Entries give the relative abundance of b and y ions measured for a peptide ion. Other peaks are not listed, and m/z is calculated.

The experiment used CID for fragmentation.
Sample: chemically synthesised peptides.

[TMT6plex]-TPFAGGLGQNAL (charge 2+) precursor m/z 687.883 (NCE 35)
```
317.182 <200> <y3>
331.218 <500> <b1>
502.262 <400> <y5>
575.339 <700> <b3>
615.346 <200> <y6>
646.376 <600> <b4>
672.367 <300> <y7>
703.398 <200> <b5>
729.389 <400> <y8>
760.419 <200> <b6>
800.426 <500> <y9>
873.503 <1000> <b7>
930.525 <100> <b8>
1044.547 <700> <y11>
1058.583 <400> <b9>
```

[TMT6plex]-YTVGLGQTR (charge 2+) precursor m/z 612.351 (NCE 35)
```
175.119 <30> <y1>
231.127 <20> <y4(2+)>
276.167 <40> <y2>
287.669 <20> <y5(2+)>
365.714 <270> <y7(2+)>
393.234 <490> <b1>
404.225 <30> <y3>
461.247 <160> <y4>
494.281 <450> <b2>
574.331 <40> <y5>
593.350 <380> <b3>
631.352 <540> <y6>
650.371 <540> <b4>
730.421 <400> <y7>
763.455 <680> <b5>
820.477 <310> <b6>
831.468 <1000> <y8>
948.535 <380> <b7>
1049.583 <250> <b8>
```

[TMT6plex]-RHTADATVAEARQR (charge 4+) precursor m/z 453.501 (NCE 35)
```
175.119 <40> <y1>
230.143 <10> <y3(2+)>
265.662 <1000> <y4(2+)>
303.178 <40> <y2>
312.693 <10> <b3(2+)>
328.180 <10> <b7(3+)>
330.183 <10> <y5(2+)>
334.521 <20> <y9(3+)>
348.211 <30> <b4(2+)>
361.203 <10> <b8(3+)>
365.701 <20> <y6(2+)>
384.882 <10> <b9(3+)>
386.271 <30> <b1>
396.542 <30> <y11(3+)>
405.725 <350> <b5(2+)>
415.236 <30> <y7(2+)>
430.225 <10> <y12(3+)>
441.243 <60> <b6(2+)>
465.759 <20> <y8(2+)>
475.911 <50> <y13(3+)>
491.767 <150> <b7(2+)>
501.278 <200> <y9(2+)>
503.609 <100> <b12(3+)>
523.330 <10> <b2>
541.301 <180> <b8(2+)>
546.295 <90> <b13(3+)>
558.791 <110> <y10(2+)>
576.820 <220> <b9(2+)>
594.310 <70> <y11(2+)>
624.378 <30> <b3>
641.341 <700> <b10(2+)>
644.834 <60> <y12(2+)>
713.363 <60> <y13(2+)>
810.442 <10> <b5>
```

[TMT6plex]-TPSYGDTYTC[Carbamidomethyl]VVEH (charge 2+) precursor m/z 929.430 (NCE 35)
```
285.119 <70> <y2>
331.218 <290> <b1>
384.188 <190> <y3>
454.203 <10> <y7(2+)>
483.256 <80> <y4>
515.303 <50> <b3>
590.751 <150> <y10(2+)>
643.287 <150> <y5>
672.282 <30> <y11(2+)>
678.366 <180> <b4>
715.798 <30> <y12(2+)>
735.387 <80> <b5>
744.334 <140> <y6>
764.325 <140> <y13(2+)>
850.414 <820> <b6>
907.398 <450> <y7>
951.462 <290> <b7>
1008.445 <390> <y8>
1114.525 <370> <b8>
1123.472 <30> <y9>
1180.494 <110> <y10>
1215.573 <270> <b9>
1343.557 <50> <y11>
1375.604 <230> <b10>
1430.589 <20> <y12>
1474.672 <560> <b11>
1527.642 <560> <y13>
1573.741 <740> <b12>
1702.783 <1000> <b13>
```

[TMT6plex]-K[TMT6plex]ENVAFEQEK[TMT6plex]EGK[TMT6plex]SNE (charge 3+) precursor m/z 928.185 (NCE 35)
```
358.739 <60> <b2(2+)>
415.760 <100> <b3(2+)>
465.295 <100> <b4(2+)>
500.813 <220> <b5(2+)>
574.347 <140> <b6(2+)>
587.428 <300> <b1>
625.361 <560> <y7(2+)>
638.869 <240> <b7(2+)>
689.883 <120> <y8(2+)>
702.898 <180> <b8(2+)>
706.393 <100> <y4>
716.471 <320> <b2>
753.912 <340> <y9(2+)>
763.415 <1000> <y5>
767.419 <160> <b9(2+)>
818.433 <340> <y10(2+)>
830.514 <280> <b3>
892.457 <680> <y6>
929.582 <80> <b4>
946.048 <420> <b10(2+)>
977.020 <160> <y13(2+)>
1000.619 <340> <b5>
1010.570 <700> <b11(2+)>
1034.042 <280> <y14(2+)>
1039.080 <220> <b12(2+)>
1098.563 <420> <y15(2+)>
1147.688 <240> <b6>
1217.709 <60> <b13(2+)>
1249.715 <280> <y7>
1276.730 <920> <b7>
1318.247 <40> <b15(2+)>
1378.758 <100> <y8>
1404.789 <120> <b8>
1506.816 <60> <y9>
1533.831 <240> <b9>
1635.859 <60> <y10>
1782.927 <40> <y11>
1853.964 <20> <y12>
```

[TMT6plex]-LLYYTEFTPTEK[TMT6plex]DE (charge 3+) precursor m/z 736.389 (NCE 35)
```
343.254 <125> <b1>
456.338 <50> <b2>
474.248 <650> <y6(2+)>
524.772 <350> <y7(2+)>
598.306 <175> <y8(2+)>
619.402 <150> <b3>
620.345 <350> <y3>
662.827 <675> <y9(2+)>
713.351 <500> <y10(2+)>
749.388 <100> <y4>
782.465 <125> <b4>
794.883 <75> <y11(2+)>
850.436 <200> <y5>
876.414 <25> <y12(2+)>
883.513 <125> <b5>
932.956 <25> <y13(2+)>
947.488 <1000> <y6>
973.040 <350> <b12(2+)>
1012.555 <450> <b6>
1030.553 <125> <b13(2+)>
1048.536 <150> <y7>
1159.624 <150> <b7>
1195.604 <25> <y8>
1260.671 <325> <b8>
```

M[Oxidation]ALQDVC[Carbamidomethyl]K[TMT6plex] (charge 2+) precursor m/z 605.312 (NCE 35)
```
219.080 <110> <b2>
332.164 <250> <b3>
375.704 <20> <y4(2+)>
376.276 <290> <y1>
439.734 <40> <y5(2+)>
460.222 <140> <b4>
496.276 <190> <y6(2+)>
531.794 <30> <y7(2+)>
536.306 <1000> <y2>
575.249 <200> <b5>
635.375 <290> <y3>
674.318 <250> <b6>
750.402 <520> <y4>
834.348 <70> <b7>
878.460 <470> <y5>
991.544 <90> <y6>
```

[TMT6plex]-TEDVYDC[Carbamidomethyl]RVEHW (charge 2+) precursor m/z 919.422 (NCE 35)
```
331.218 <20> <b1>
342.156 <20> <y2>
460.260 <60> <b2>
570.267 <10> <y4>
575.287 <430> <b3>
634.793 <40> <b8(2+)>
674.356 <90> <b4>
684.327 <30> <b9(2+)>
726.368 <30> <y5>
748.848 <260> <b10(2+)>
817.378 <530> <b11(2+)>
837.419 <80> <b5>
886.399 <1000> <y6>
952.446 <940> <b6>
1001.426 <40> <y7>
1112.477 <20> <b7>
1164.489 <60> <y8>
1263.557 <300> <y9>
1268.578 <20> <b8>
1378.584 <50> <y10>
1496.689 <50> <b10>
1507.627 <30> <y11>
```